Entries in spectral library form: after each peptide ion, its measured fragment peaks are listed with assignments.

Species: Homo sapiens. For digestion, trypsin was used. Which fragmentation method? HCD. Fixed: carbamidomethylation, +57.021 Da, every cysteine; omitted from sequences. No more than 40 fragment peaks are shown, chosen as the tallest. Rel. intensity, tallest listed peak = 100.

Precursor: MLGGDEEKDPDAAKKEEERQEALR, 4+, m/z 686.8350
201.124 18
213.087 9 int. DP
217.138 77 a2+
230.078 11 int. GGD
240.135 9
245.076 8 int. DE
245.132 9 b2+
284.125 9 int. PDA
359.238 7 y3+
451.247 17 y7++
513.284 16
519.951 9 y13+++
552.285 5
577.656 5
580.291 9 y9++
590.649 29 y15+++
644.341 28 y10++
654.326 11
671.684 11 y17+++
708.380 11 y11++
708.697 8
722.356 10
731.282 23
739.377 17
743.904 10 y12++
751.713 8
779.425 34 y13++
796.392 5
815.387 9
828.062 12
828.725 8
834.071 59 y22+++
836.937 13 y14++
844.370 9
871.768 12 y23+++
877.451 10
885.465 100 y15++
942.975 34 y16++
1007.021 11 y17++
1071.542 11 y18++
Probability correct: 99%